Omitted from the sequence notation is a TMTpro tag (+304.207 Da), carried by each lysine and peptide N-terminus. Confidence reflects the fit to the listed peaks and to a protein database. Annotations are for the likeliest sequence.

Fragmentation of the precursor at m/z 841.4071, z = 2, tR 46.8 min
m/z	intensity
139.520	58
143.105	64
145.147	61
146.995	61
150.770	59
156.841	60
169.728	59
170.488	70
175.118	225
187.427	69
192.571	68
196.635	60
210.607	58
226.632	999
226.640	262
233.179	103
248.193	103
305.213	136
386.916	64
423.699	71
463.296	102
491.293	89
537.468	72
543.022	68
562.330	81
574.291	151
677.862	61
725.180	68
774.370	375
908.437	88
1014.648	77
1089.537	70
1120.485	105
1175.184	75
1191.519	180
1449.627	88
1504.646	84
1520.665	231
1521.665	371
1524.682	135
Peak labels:
175.12  y1 +R
574.29  y5
774.37  y7 +AE
1120.49  y11
1191.52  y12 +A
491.29  b1 +W
562.33  b2 +A
908.44  b6
463.30  a1
305.21  intact tag
Rank 1: WASSGDAEAQAER
Match confidence: good, 90%
Alternatives: -
Modifications: only the fixed ones | Formula: C64[13C]7H109N19[15N]2O26 | Calculated monoisotopic mass: 1680.8028 Da | Share of listed intensity explained: 29% | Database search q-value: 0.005 | Source protein: Kelch-like protein 40 (Klhl40, Q9D783) | Species: Mus musculus | Precursor neutral mass: 1680.800 Da | Stretches of unproven order: S3-D6, A7-E8, A9-E12

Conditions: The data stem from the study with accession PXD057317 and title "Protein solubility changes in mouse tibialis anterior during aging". Taxon: Mus musculus. Sample details: material: tibialis anterior muscle; fraction: 54. Digestion of the proteins employed trypsin. Run on Orbitrap Exploris 480, fragmented with HCD.